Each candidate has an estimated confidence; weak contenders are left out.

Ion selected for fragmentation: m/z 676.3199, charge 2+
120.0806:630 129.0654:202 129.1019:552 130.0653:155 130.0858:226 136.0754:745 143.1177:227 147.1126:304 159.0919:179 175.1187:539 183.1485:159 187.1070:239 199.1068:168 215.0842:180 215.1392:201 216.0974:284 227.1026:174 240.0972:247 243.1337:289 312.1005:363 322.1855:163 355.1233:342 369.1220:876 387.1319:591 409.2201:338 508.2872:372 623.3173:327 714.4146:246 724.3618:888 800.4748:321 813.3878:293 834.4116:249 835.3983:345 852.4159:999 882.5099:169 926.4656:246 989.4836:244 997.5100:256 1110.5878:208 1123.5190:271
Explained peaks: [(175.1187, "y1"), (322.1855, "y2"), (409.2201, "y3"), (508.2872, "y4"), (623.3173, "y5"), (724.3618, "y6"), (852.4159, "y7"), (387.1319, "b4"), (834.4116, "y7-18"), (835.3983, "y7-17"), (312.1005, "b3-18"), (369.1220, "b4-18"), (215.0842, "a2"), (187.1070, "internal VS"), (120.0806, "Imm-F")]
Peptide matches:
#1 C(pyrocam)VSGLQTDVSFR, more likely than not
Neutral mass: 1350.625 Da

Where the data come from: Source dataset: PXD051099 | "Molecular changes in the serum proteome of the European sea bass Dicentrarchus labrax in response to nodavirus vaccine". The biological material was derived from Dicentrarchus labrax. Conditions of this sample: material: blood serum. Cleaved with trypsin. Instrument: Orbitrap Exploris 480.